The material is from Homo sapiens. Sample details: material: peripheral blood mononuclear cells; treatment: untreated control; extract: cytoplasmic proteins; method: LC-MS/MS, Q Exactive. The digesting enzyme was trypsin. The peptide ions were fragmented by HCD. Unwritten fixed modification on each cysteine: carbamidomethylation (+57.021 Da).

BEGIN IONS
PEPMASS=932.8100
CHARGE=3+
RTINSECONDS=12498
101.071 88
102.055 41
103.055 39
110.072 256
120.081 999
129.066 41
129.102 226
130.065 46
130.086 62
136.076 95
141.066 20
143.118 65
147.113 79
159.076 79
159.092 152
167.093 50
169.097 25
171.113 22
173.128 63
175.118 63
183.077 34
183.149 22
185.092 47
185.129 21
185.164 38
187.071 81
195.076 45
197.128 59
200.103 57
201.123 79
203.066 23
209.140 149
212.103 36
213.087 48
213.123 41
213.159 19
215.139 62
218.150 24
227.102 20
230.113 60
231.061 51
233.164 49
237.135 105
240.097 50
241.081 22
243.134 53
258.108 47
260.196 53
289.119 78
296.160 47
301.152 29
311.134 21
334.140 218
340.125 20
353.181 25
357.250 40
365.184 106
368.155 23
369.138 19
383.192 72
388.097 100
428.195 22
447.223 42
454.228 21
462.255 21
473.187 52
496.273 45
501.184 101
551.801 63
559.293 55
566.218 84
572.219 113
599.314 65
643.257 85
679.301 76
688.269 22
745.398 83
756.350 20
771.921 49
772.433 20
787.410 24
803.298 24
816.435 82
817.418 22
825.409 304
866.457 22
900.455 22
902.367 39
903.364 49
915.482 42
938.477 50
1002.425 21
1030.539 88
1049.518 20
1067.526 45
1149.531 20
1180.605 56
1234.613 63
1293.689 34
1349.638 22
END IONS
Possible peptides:
1. DAFITQAQEQQIELLEIPEHSDIK selected as M+1 - fairly confident
Molecular formula: C123H195N31O43 | Backbone bonds with an ion: 11 of 23 | Source protein: CWF19-like protein 1 (CWF19L1, Q69YN2) | Position in protein: 434-457 | Species: Homo sapiens | Observed mass: 2795.408 Da (M+1 peak)
Identified fragments:
120.081 immonium F
825.409 y7
110.072 immonium H
129.102 y1-H2O
334.140 b3
101.071 immonium Q
566.218 int PEHSD
187.071 b2
159.076 a2
147.113 y1
679.301 int PEHSDI
599.314 y5
130.086 y1-NH3
1180.605 y10
260.196 y2
1067.526 y9
447.223 b4
102.055 immonium E
1293.689 y11
301.152 int TQA
462.255 y4
1049.518 y9-H2O
340.125 int HSD